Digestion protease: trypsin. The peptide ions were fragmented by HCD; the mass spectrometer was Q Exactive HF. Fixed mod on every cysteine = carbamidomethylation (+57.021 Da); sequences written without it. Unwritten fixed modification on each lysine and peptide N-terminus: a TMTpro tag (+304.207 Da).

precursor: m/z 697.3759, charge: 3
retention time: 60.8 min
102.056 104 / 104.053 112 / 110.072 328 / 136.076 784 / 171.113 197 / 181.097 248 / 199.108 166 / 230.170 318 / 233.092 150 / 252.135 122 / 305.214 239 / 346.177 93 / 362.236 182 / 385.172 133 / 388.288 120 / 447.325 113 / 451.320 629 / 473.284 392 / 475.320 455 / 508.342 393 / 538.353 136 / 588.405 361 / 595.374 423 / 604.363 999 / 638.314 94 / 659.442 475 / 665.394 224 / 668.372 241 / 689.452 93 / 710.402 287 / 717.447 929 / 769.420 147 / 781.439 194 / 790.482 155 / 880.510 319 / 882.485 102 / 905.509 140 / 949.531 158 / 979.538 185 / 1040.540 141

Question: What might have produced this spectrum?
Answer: GIELYCAPTADGSK, firm, 99%

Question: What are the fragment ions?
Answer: E immonium 102.056, Y immonium 136.076, int. PT-CO 171.113, int. PT-H2O 181.097, int. PT 199.108, whole tag 305.214, b1 362.236, int. PTAD 385.172, a2 447.325, y1 451.320, b2 475.320, y2 538.353, y3 595.374, b3 604.363, a4 689.452, y4 710.402, b4 717.447, y5 781.439, b5 880.510, y6 882.485, y7 979.538, b6 1040.540

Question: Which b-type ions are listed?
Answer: b1, b2, b3, b4, b5 and b6.

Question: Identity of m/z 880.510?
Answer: m/z 880.510 is b5: the first 5 residues (GIELY), charge 1+.

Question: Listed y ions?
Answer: y1, y2, y3, y4, y5, y6 and y7.

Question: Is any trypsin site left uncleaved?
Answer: No, none.